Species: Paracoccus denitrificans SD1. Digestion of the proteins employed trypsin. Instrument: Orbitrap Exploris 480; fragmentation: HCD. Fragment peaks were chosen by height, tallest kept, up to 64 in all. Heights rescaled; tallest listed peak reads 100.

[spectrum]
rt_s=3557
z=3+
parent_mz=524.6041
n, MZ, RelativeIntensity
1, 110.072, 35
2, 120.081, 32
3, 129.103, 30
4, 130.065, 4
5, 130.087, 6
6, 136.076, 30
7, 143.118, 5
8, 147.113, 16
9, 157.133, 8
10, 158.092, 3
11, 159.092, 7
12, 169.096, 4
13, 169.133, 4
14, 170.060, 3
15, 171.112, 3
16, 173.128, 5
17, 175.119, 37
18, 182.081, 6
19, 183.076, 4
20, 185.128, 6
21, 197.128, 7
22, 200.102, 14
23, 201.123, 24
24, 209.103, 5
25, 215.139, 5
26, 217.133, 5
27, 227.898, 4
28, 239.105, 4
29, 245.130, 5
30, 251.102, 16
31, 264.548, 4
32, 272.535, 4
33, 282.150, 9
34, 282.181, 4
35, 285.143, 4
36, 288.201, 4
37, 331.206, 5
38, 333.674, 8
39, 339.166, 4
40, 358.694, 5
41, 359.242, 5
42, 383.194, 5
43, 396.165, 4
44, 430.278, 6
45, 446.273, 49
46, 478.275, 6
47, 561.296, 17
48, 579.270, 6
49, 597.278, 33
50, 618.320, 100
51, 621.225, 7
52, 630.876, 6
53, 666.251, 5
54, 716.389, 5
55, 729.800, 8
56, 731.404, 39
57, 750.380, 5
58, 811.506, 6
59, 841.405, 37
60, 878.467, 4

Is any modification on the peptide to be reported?
No reportable modification.

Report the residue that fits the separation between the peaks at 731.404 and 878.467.
The residue matching the gap of 147.063 is phenylalanine (F), residue mass 147.068.

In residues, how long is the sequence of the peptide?
Peptide length = 15 residues.

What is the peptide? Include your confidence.
IAHGSMPFLGDSAIR
Reliability: confident, 99%

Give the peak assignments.
* 175.119 = y(1) +R
* 288.201 = y(2) +I
* 359.242 = y(3) +A
* 446.273 = y(4) +S
* 561.296 = y(5) +D
* 618.320 = y(6) +G
* 731.404 = y(7) +L
* 878.467 = y(8) +F
* 185.128 = b(2) +IA
* 597.278 = b(6)
* 841.405 = b(8) +PF
* 158.092 = y(1)-NH3
* 579.270 = b(6)-H2O
* 157.133 = a(2)
* 143.118 = int. LG-CO
* 171.112 = int. LG
* 209.103 = int. AH
* 217.133 = int. PF-CO
* 245.130 = int. PF
* 110.072 = immonium H
* 120.081 = immonium F